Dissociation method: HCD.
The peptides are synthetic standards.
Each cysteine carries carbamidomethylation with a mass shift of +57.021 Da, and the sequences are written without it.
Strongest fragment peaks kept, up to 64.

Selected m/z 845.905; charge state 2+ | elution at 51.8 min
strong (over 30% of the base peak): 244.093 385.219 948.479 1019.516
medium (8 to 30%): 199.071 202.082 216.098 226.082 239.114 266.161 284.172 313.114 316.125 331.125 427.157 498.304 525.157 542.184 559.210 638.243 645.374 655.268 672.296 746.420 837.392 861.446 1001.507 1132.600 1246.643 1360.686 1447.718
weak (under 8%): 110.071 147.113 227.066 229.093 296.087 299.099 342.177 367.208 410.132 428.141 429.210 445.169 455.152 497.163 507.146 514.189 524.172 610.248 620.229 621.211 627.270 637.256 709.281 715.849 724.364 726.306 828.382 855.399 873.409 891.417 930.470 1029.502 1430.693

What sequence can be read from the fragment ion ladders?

Precursor m/z = 845.905, charge = 2+, neutral mass = 1689.795 Da.

Stepping through the y ions from the C-terminus, beginning from water plus a proton (19.018):
y1 147.113: +128.095 = K
y2 284.172: +137.059 = H
y3 385.219: +101.047 = T
y4 498.304: +113.085 = L/I
y5 645.374: +147.070 = F
y6 746.420: +101.046 = T
y7 861.446: +115.026 = D
y8 948.479: +87.033 = S
y9 1019.516: +71.037 = A
y10 1132.600: +113.084 = L/I
y11 1246.643: +114.043 = N
y12 1360.686: +114.043 = N
y13 1447.718: +87.032 = S
Delta (MH+ - last y): 243.08 = possibly D + Q, or E + N, or G + W

b ladder, read from the N-terminal end, beginning with a proton (1.007):
b2 244.093: +243.086 = possibly D + Q, or E + N, or G + W
b3 331.125: +87.032 = S
b4 445.169: +114.044 = N
b5 559.210: +114.041 = N
b6 672.296: +113.086 = L/I

From these steps alone: [243.086 Da]SNNLASDTFLTHK. L is written for L/I.

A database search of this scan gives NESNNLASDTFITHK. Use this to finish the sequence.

243.086 = NE (calculated 243.086)
Calculated mass 1689.796 Da; observed 1689.795 Da.

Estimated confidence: confident, 99%
Ions assigned:
110.071  imm. H
147.113  y(1)+
202.082  int(SN)
216.098  a(2)+
226.082  b(2)-H2O+
227.066  b(2)-NH3+
229.093  int(NN)
239.114  int(TH)
244.093  b(2)+
266.161  y(2)-H2O+
284.172  y(2)+
313.114  b(3)-H2O+
316.125  int(SNN)
331.125  b(3)+
342.177  int(NNL)
367.208  y(3)-H2O+
385.219  y(3)+
427.157  b(4)-H2O+
428.141  b(4)-NH3+
429.210  int(SNNL)
445.169  b(4)+
498.304  y(4)+
542.184  b(5)-NH3+
559.210  b(5)+
645.374  y(5)+
655.268  b(6)-NH3+
672.296  b(6)+
715.849  y(13)-NH3++
724.364  y(13)++
726.306  b(7)-NH3+
746.420  y(6)+
837.392  precursor-NH3++
861.446  y(7)+
930.470  y(8)-H2O+
948.479  y(8)+
1001.507  y(9)-H2O+
1019.516  y(9)+
1132.600  y(10)+
1246.643  y(11)+
1360.686  y(12)+
1430.693  y(13)-NH3+
1447.718  y(13)+